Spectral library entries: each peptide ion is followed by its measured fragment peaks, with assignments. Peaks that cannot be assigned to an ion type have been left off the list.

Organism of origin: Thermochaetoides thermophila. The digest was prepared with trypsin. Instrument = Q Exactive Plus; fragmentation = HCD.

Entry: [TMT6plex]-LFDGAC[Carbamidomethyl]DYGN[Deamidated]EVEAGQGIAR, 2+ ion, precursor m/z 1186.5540
-----
[120.080] 16 immonium F
[175.118] 17 y1
[230.169] 100 tag ion
[315.260] 19 a1
[343.252] 32 b1
[490.319] 15 b2
[605.348] 91 b3
[672.378] 34 y7
[705.410] 10 a5
[733.407] 12 b5
[900.482] 12 y9
[1008.463] 51 b7
[1029.533] 49 y10
[1171.528] 12 b8
[1177.547] 15 p-H2O(2+)
[1178.043] 27 p-NH3(2+)
[1201.573] 16 y12
[1343.574] 16 b10
[1364.641] 51 y13
[1472.609] 12 b11
[1767.767] 20 y17
-----
Match probability: 0.98

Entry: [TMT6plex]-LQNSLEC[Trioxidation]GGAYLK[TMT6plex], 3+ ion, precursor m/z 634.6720
-----
[102.055] 3 immonium E
[136.075] 56 immonium Y
[230.170] 16 tag ion
[266.043] 4 C[Trioxidation]GG internal
[343.253] 12 b1
[376.275] 100 y1
[471.312] 26 b2
[489.359] 94 y2
[585.355] 24 b3
[644.392] 4 a4
[652.422] 69 y3
[654.376] 11 b4-H2O
[672.387] 40 b4
[723.459] 9 y4
[757.479] 6 a5
[767.461] 6 b5-H2O
[768.446] 6 b5-NH3
[780.480] 6 y5
[785.471] 35 b5
[837.503] 12 y6
[914.514] 21 b6
[1179.553] 6 b9
-----
Match probability: 0.90

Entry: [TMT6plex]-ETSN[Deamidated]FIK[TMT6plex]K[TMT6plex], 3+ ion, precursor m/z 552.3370
-----
[120.080] 3 immonium F
[230.170] 29 tag ion
[331.217] 3 a1
[359.212] 8 b1
[367.270] 3 y2(2+)
[376.275] 15 y1
[423.812] 5 y3(2+)
[460.260] 4 b2
[497.345] 100 y4(2+)
[546.337] 6 p-H2O(3+)
[547.292] 3 b3
[554.858] 5 y5(2+)
[598.376] 3 y6(2+)
[640.366] 5 b7(2+)
[648.901] 11 y7(2+)
[662.318] 63 b4
[733.532] 3 y2
[809.388] 6 b5
[846.613] 3 y3
-----
Match probability: 0.99

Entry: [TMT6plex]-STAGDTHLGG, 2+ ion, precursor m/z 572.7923
-----
[110.071] 70 immonium H
[143.117] 2 LG-CO internal
[171.113] 2 LG internal
[211.119] 4 TH-CO internal
[223.155] 2 HL-CO internal
[230.170] 6 tag ion
[239.113] 9 TH internal
[246.144] 3 y3
[251.149] 4 HL internal
[289.205] 2 a1
[317.202] 2 b1
[352.197] 5 THL internal
[383.203] 5 y4
[418.249] 2 b2
[441.218] 13 b7-H2O(2+)
[450.223] 50 b7(2+)
[484.250] 6 y5
[489.285] 3 b3
[506.766] 9 b8(2+)
[535.275] 6 b9(2+)
[546.308] 3 b4
[563.786] 4 p-H2O(2+)
[661.334] 56 b5
[734.386] 6 a6
[744.371] 17 b6-H2O
[762.382] 100 b6
[871.443] 4 a7
[899.442] 9 b7
-----
Match probability: 0.99